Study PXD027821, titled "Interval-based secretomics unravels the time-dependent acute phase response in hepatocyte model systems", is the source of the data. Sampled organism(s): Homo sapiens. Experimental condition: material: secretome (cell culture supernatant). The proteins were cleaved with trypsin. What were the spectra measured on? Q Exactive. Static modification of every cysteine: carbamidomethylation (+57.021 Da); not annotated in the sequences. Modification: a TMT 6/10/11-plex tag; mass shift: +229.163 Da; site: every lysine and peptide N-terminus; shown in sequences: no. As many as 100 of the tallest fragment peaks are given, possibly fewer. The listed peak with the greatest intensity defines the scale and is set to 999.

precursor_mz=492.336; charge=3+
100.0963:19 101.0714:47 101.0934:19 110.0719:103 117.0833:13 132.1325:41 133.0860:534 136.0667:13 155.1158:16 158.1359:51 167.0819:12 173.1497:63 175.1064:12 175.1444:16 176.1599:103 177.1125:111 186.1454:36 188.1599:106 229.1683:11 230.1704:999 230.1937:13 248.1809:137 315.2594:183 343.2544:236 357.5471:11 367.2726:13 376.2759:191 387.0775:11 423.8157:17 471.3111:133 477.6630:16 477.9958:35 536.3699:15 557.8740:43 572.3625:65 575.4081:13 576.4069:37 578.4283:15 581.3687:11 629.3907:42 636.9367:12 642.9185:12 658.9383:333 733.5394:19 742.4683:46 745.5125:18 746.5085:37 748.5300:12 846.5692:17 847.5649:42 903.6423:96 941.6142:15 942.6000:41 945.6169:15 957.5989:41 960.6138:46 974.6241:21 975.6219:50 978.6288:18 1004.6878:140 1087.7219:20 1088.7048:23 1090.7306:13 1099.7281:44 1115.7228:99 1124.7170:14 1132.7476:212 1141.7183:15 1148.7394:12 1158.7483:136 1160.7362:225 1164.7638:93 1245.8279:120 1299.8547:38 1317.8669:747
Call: IQTGLKK (prob. 0.99)
Modified residues: only the fixed ones
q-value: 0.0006
Order taken from the database: none
Peaks accounted for: 230.17 = intact tag, 343.25 = b1, 1132.75 = y6, 376.28 = y1, 315.26 = a1, 1004.69 = y5, 471.31 = b2, 1115.72 = y6-17, 903.64 = y4, 572.36 = b3, 101.07 = imm(Q), 742.47 = b5, 1099.73 = b6, 557.87 = y6-18^2, 629.39 = b4, 733.54 = y2, 423.82 = y3^2, 367.27 = y2^2